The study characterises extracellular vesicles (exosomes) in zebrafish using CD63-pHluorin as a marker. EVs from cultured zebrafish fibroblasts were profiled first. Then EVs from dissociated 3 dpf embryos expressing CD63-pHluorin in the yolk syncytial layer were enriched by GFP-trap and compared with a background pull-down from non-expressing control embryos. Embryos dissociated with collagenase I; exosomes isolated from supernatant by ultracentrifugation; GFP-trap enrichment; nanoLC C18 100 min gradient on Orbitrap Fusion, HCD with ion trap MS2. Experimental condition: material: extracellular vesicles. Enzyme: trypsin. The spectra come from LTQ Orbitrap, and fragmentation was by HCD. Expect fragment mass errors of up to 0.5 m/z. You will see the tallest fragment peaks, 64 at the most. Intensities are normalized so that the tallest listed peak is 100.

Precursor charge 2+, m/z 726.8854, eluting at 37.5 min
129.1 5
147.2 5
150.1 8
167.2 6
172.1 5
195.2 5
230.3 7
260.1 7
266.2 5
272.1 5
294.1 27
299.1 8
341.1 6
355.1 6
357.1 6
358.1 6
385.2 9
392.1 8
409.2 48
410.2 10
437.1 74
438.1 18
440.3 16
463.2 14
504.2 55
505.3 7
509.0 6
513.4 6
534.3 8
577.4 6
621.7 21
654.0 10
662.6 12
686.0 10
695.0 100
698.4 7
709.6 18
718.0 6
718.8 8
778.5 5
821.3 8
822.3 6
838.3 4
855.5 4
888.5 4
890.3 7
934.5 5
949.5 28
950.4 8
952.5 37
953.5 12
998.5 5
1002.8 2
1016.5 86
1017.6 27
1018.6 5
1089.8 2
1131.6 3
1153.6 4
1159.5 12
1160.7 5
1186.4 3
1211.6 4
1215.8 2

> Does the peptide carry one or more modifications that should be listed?
Yes. To report: oxidation on M13.

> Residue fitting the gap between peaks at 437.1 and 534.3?
The spacing of 97.2 matches proline (P), whose residue mass is 97.1.

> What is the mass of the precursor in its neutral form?
1451.756 Da, the result of (m/z minus 1.00728) times 2.

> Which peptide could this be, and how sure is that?
GNAGHPSSLKPIM(+15.99)K
Confidence in the match: almost certain

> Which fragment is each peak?
147.2 = y1 +K, 294.1 = y2 +M(+15.99), 504.2 = y4 +PI, 1016.5 = y9, 1153.6 = y10 +H, 577.4 = y10++, 698.4 = y13++ +NAG, 172.1 = b2 +GN, 437.1 = b5 +AGH, 534.3 = b6 +P, 821.3 = b9 +SSL, 949.5 = b10 +K, 1159.5 = b12 +PI, 654.0 = b13++ +M(+15.99), 129.1 = y1-H2O, 998.5 = y9-H2O, 272.1 = a4, 409.2 = a5, 1131.6 = a12, 718.0 = p-H2O++, 718.8 = p-NH3++, 438.1 = b5 isotope, 505.3 = y4 isotope, 950.4 = b10 isotope, 1017.6 = y9 isotope, 1160.7 = b12 isotope

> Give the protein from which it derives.
Vitellogenin 2 (vtg2, Q1MTC4), residues 485 to 498; number of other genes with the same peptide: 6.

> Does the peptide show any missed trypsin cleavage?
Zero missed sites.